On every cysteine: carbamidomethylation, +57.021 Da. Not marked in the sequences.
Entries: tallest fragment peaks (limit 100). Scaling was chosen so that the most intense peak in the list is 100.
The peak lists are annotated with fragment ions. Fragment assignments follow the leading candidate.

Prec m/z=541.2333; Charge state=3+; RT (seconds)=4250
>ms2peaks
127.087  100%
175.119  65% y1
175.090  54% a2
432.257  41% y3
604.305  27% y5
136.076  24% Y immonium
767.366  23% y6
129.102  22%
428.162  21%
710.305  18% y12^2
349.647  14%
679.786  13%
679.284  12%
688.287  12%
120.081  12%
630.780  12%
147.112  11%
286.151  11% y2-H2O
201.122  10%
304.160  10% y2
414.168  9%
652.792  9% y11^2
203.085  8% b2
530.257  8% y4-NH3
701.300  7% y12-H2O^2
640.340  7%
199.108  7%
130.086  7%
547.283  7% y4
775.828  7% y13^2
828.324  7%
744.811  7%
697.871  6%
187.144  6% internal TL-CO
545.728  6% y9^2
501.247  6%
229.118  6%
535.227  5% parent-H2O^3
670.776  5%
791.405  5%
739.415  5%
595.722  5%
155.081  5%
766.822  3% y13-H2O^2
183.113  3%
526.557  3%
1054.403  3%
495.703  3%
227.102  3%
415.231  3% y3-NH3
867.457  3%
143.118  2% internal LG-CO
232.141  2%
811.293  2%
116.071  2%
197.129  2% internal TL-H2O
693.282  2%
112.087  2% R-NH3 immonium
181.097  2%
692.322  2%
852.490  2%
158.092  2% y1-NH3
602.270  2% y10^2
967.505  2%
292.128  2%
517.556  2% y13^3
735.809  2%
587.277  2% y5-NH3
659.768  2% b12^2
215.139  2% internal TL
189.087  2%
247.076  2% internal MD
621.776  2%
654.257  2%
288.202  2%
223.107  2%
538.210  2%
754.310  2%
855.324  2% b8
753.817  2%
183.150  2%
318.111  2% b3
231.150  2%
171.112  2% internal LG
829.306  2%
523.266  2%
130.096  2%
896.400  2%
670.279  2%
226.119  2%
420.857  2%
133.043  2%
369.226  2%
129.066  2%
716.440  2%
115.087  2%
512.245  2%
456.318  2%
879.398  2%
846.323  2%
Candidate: AMDTLGVEYGDKER and a calcium ion in place of two protons (+37.947 Da), position not fixed by the fragments [probable]
Protein: Guanine nucleotide-binding protein G(o) subunit alpha (Gnao1, P18872)
Taxon: Mus musculus
Neutral mass: 1620.678 Da

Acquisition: Species of origin: Mus musculus. Conditions of this sample: material: whole brain lysate immunoprecipitate; treatment: anti-Gαo IP, GTPγS; dose: 100 µM nucleotide; extract: gel plug in-gel tryptic digest. The peptides result from digestion with trypsin. Acquisition was done on Q Exactive Plus.